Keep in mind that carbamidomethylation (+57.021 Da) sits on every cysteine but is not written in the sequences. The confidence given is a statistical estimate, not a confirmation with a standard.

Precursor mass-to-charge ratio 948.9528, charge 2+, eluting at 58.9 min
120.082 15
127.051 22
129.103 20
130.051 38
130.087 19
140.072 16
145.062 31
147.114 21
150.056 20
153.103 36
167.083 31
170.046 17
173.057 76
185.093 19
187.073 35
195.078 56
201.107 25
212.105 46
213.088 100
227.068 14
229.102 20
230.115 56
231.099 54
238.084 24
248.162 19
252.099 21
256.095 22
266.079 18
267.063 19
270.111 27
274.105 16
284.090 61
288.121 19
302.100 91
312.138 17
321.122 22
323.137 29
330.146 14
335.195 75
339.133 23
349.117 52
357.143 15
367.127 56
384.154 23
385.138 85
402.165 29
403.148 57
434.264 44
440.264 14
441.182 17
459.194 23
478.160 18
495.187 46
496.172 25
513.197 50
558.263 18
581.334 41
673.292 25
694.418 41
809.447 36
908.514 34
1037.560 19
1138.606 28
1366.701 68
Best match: DGETQPMTEVDLFVSTK, probability 99%
Mods: none
Monoisotopic mass: 1895.8823 Da
Error: +4.6 ppm
Matched intensity: 64%
From protein: Amyloid-beta A4 precursor protein-binding family A member 3 (APBA3, O96018)
Protein positions: 257-273
Neutral mass: 1895.891 Da
Residues whose order the peaks leave open: D1-G2, P6-M7
Peak assignments: {"internal ET-H2O": 213.088, "b3": 302.100, "b4-H2O": 385.138, "b2": 173.057, "y3": 335.195, "y12": 1366.701, "b3-H2O": 284.090, "b4": 403.148, "internal TQ": 230.115, "internal ET": 231.099, "b5-H2O": 513.197, "internal TQ-H2O": 212.105, "y4": 434.264, "y6": 694.418, "y5": 581.334, "y7": 809.447, "internal GE": 187.073, "y8": 908.514, "a2": 145.062, "y10": 1138.606, "internal GET-H2O": 270.111, "internal PMTEVD": 673.292, "internal PM-CO": 201.107, "internal PMTE": 459.194, "y1": 147.114, "internal PM": 229.102, "y1-H2O": 129.103, "y2": 248.162, "y9": 1037.560, "y1-NH3": 130.087, "internal GET": 288.121, "internal PMTEV": 558.263, "a3": 274.105, "Imm-F": 120.082}

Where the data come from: Taxon: Homo sapiens. Frag. method: HCD.